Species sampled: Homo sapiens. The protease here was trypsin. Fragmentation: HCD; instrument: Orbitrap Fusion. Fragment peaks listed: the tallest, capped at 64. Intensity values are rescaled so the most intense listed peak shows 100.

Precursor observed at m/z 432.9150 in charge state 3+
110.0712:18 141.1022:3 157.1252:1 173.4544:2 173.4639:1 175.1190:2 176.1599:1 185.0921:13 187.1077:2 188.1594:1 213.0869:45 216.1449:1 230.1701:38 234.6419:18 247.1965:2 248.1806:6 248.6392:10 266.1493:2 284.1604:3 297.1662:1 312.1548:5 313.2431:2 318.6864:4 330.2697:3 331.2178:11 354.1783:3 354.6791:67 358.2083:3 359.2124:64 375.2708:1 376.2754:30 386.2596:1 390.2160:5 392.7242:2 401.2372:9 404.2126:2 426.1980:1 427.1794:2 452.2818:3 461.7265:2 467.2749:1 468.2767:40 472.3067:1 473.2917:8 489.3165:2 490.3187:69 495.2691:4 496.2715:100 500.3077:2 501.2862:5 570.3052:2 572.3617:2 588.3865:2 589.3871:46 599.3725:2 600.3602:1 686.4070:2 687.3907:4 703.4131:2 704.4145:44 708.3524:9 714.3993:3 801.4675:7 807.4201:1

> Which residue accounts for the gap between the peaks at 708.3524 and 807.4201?
The residue matching the gap of 99.0677 is valine (V), residue mass 99.0684.

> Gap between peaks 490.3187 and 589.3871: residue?
The gap is 99.0684, which matches valine (V), residue mass 99.0684.

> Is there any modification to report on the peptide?
Yes. Modification entry: a TMT 6/10/11-plex tag on the N-terminus and a TMT 6/10/11-plex tag on K7.

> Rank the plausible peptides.
[TMT6plex]-EHPDVNK[TMT6plex]
Match probability: 99%

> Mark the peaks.
110.0712 [imm H] | 185.0921 [internal PD-CO] | 213.0869 [internal PD] | 230.1701 [tag ion] | 248.6392 [b2 2+] | 297.1662 [b3 2+] | 312.1548 [internal PDV] | 331.2178 [a1] | 354.6791 [b4 2+] | 359.2124 [b1] | 376.2754 [y1] | 392.7242 [y5-NH3 2+] | 401.2372 [y5 2+] | 404.2126 [b5 2+] | 426.1980 [internal PDVN] | 468.2767 [a2] | 472.3067 [y2-H2O] | 473.2917 [y2-NH3] | 490.3187 [y2] | 496.2715 [b2] | 572.3617 [y3-NH3] | 589.3871 [y3] | 686.4070 [y4-H2O] | 687.3907 [y4-NH3] | 704.4145 [y4] | 708.3524 [b4] | 801.4675 [y5] | 807.4201 [b5]

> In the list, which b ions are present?
b1, b2, b3, b4 and b5.

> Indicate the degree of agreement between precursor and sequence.
m/z (calc) = 432.9153; error = -0.6 ppm.

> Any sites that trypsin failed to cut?
Missed sites: 0.

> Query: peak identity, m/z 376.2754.
m/z 376.2754 is assigned as y1, that is, the last residue (K), charge 1+.